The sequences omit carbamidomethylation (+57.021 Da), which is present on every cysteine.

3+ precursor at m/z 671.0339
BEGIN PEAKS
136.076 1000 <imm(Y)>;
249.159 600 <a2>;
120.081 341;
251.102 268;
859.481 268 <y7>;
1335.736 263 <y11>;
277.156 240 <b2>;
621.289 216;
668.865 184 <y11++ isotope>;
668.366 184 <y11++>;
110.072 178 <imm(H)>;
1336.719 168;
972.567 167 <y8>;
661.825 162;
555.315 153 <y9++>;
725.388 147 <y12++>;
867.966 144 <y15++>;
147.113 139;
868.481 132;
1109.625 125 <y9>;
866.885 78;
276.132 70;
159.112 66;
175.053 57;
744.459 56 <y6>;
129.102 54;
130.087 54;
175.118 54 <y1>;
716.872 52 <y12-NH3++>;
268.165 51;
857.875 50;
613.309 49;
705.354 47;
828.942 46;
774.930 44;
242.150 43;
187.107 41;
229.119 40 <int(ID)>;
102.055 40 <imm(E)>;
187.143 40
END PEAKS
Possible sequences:
* YLATINPEHIDTLLIER, probability 99%
Mods: none | Elemental formula: C91H147N23O28 | Calculated monoisotopic mass: 2010.0786 Da | Precursor error: +0.6 ppm | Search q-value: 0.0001 | Observed mass: 2010.080 Da | Residues whose order the peaks leave open: Y1-L2, A3-I5, P7-E8, T12-E16

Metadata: Proteolysis was carried out with trypsin. MS/MS acquired on Q Exactive.